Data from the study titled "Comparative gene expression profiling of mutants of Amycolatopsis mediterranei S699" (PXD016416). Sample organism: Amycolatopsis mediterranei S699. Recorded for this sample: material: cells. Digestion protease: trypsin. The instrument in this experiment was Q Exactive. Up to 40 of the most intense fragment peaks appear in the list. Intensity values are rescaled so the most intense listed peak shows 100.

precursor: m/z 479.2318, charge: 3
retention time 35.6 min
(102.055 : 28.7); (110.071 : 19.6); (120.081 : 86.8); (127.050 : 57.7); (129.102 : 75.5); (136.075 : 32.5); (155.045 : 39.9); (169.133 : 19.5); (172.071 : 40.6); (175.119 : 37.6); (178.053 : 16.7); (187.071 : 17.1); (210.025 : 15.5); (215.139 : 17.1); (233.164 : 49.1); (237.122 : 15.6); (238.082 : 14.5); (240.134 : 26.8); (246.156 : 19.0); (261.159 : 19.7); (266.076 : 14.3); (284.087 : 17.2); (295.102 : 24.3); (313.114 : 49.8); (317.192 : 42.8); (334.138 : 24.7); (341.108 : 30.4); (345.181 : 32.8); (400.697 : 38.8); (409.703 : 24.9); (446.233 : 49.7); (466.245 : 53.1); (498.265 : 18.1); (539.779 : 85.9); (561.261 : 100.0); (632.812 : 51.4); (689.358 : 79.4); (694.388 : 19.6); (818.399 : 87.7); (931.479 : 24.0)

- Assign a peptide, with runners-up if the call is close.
  GNGEFLEKDEAAR, 99%

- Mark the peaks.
    102.06 imm(E)
  120.08 imm(F)
  155.05 b2-NH3+
  172.07 b2+
  175.12 y1+
  187.07 int(GE)
  233.16 int(FL-CO)
  246.16 y2+
  261.16 int(FL)
  317.19 y3+
  334.14 int(GEF)
  341.11 b4-NH3+
  345.18 y6++
  400.70 y7-H2O++
  409.70 y7++
  446.23 y4+
  466.25 y8++
  539.78 y9++
  561.26 y5+
  632.81 y11++
  689.36 y6+
  818.40 y7+
  931.48 y8+

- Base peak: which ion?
  That's y5+ at m/z 561.261, in other words the last 5 residues (DEAAR), charge 1+.

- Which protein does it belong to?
  Carbon monoxide dehydrogenase subunit G (RAM_09505, A0A9R0U780), residues 60 to 72.

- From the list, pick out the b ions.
  b2.

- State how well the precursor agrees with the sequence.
  The calculated value is m/z 479.2319, and the resulting error is -0.2 ppm.